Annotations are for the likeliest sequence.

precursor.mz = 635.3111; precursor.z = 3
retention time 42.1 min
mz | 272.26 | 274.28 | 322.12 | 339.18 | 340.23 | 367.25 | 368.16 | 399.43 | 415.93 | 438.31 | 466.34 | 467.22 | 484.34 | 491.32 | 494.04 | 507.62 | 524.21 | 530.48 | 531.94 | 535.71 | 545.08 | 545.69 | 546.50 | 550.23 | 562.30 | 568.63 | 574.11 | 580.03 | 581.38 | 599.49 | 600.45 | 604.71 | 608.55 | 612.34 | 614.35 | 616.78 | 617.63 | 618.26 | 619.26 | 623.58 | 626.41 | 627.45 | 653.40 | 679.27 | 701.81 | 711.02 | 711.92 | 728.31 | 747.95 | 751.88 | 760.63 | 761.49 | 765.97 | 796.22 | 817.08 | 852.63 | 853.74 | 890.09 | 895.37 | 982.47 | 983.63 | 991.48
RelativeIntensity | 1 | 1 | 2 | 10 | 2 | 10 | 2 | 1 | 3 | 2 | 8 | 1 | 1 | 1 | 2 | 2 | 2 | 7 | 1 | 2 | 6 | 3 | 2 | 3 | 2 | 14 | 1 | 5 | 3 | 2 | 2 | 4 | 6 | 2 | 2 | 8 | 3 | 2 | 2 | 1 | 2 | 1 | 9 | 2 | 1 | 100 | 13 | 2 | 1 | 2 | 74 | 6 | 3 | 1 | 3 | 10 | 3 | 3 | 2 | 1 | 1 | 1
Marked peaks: 367.25 [b4-H2O] | 368.16 [b4-H2O M+1] | 415.93 [y7^2] | 466.34 [b5-H2O] | 467.22 [b5-H2O M+1] | 530.48 [y9^2] | 568.63 [y15^3] | 580.03 [y10^2] | 581.38 [b6-H2O] | 599.49 [b6] | 653.40 [y11^2] | 711.02 [y12^2] | 728.31 [b7-H2O] | 760.63 [y13^2] | 817.08 [y14^2] | 852.63 [y15^2]
Likeliest peptide: EAALVDM(ox)VNDGVEDVRR - 99%
Modified residues: oxidation on M7
Molecular formula: C77H130N24O30S
Precursor error: +0.5 ppm
Matched intensity: 67%
Bonds covered: 8 of 16
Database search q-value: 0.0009
Observed mass: 1902.911 Da

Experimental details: The sample is from Canis lupus familiaris. Experimental condition: treatment: GST-galectin 8 pull-down; extract: apical biotinylation and two-step affinity purification. Digestion: trypsin. MS2 spectra: CID, acquired on LTQ Orbitrap Elite. Fragment tolerance: 0.5 m/z.